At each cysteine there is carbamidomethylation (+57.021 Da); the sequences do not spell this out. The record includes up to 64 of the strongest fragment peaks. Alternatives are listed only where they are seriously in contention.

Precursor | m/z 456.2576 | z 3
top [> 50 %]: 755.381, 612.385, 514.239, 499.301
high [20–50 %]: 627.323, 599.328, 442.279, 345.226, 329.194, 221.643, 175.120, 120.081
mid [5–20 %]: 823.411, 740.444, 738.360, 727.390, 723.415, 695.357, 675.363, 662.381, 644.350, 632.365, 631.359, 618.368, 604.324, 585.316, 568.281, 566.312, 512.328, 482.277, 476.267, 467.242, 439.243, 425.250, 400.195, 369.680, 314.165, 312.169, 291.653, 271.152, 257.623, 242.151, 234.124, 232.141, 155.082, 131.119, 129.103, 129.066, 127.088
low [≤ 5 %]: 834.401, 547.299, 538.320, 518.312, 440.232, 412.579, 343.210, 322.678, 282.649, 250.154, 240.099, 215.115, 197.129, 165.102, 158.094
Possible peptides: {"RNENLQLGPLGR": "high, 99%"}
Formula: C57H99N21O18 | Precursor mass error: +2.4 ppm | Share of listed intensity explained: 66% | Organism: Homo sapiens | Observed mass: 1365.751 Da | Order not shown by the fragments: R1-N2
Labelled peaks: 127.088: internal GP-CO, 155.082: internal GP, 158.094: y(1)-NH3, 175.120: y(1), 215.115: y(2)-NH3, 221.643: y(4)++, 232.141: y(2), 242.151: internal LQ, 250.154: y(5)++, 257.623: b(4)++, 271.152: b(2), 314.165: b(5)++, 345.226: y(3), 369.680: b(6)-NH3++, 400.195: b(3), 425.250: y(4)-NH3, 442.279: y(4), 482.277: y(5)-NH3, 499.301: y(5), 514.239: b(4), 599.328: a(5), 612.385: y(6), 627.323: b(5), 723.415: y(7)-NH3, 727.390: a(6), 738.360: b(6)-NH3, 740.444: y(7), 755.381: b(6)

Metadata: Sample organism: Homo sapiens. Digestion: trypsin. The fragmentation method was HCD.